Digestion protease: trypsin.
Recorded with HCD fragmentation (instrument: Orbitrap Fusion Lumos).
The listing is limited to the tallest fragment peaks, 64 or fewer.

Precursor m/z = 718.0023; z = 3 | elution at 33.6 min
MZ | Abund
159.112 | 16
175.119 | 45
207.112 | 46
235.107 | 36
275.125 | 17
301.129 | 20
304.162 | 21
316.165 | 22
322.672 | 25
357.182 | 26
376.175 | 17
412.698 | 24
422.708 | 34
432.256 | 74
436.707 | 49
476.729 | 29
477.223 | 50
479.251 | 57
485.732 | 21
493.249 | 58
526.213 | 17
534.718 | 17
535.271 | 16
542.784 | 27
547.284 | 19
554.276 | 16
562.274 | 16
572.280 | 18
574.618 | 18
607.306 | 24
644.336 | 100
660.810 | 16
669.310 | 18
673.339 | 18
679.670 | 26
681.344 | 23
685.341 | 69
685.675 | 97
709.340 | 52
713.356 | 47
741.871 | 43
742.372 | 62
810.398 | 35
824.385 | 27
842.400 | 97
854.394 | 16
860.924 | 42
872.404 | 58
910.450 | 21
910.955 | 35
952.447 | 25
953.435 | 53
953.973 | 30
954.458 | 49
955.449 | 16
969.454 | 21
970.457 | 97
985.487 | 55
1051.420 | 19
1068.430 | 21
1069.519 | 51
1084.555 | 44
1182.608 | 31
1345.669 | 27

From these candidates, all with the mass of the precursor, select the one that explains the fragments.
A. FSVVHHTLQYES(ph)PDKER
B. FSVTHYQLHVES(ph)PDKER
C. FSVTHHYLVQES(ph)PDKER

Selected: C, FSVTHHYLVQES(ph)PDKER. Number of matched b and y ions: 7 for A, 9 for B and 17 for C.

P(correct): 0.99
Peak annotations:
m/z 175.119: y1
m/z 207.112: a2
m/z 235.107: b2
m/z 275.125: HH internal
m/z 301.129: HY internal
m/z 304.162: y2
m/z 316.165: b3-H2O
m/z 322.672: y5++
m/z 357.182: y6-H3PO4++
m/z 376.175: THH internal
m/z 432.256: y3
m/z 436.707: b7++
m/z 485.732: y8-H3PO4++
m/z 493.249: b8++
m/z 526.213: y8-NH3++
m/z 534.718: y8++
m/z 535.271: y9-H3PO4++
m/z 542.784: b9++
m/z 547.284: y4
m/z 554.276: b5-H2O
m/z 572.280: b5
m/z 644.336: y5
m/z 673.339: y11-H3PO4++
m/z 681.344: a6
m/z 685.341: precursor-H3PO4+++
m/z 685.675: precursor-H3PO4+++ M+1
m/z 709.340: b6
m/z 713.356: y6-H3PO4
m/z 741.871: y12-H3PO4++
m/z 742.372: y12-H3PO4++ M+1
m/z 810.398: y13-H3PO4++
m/z 842.400: y7-H3PO4
m/z 854.394: b7-H2O
m/z 860.924: y14-H3PO4++
m/z 872.404: b7
m/z 910.450: y15-H3PO4++
m/z 910.955: y15-H3PO4++ M+1
m/z 953.973: y16-H3PO4++
m/z 970.457: y8-H3PO4
m/z 985.487: b8
m/z 1068.430: y8
m/z 1069.519: y9-H3PO4
m/z 1084.555: b9
m/z 1182.608: y10-H3PO4
m/z 1345.669: y11-H3PO4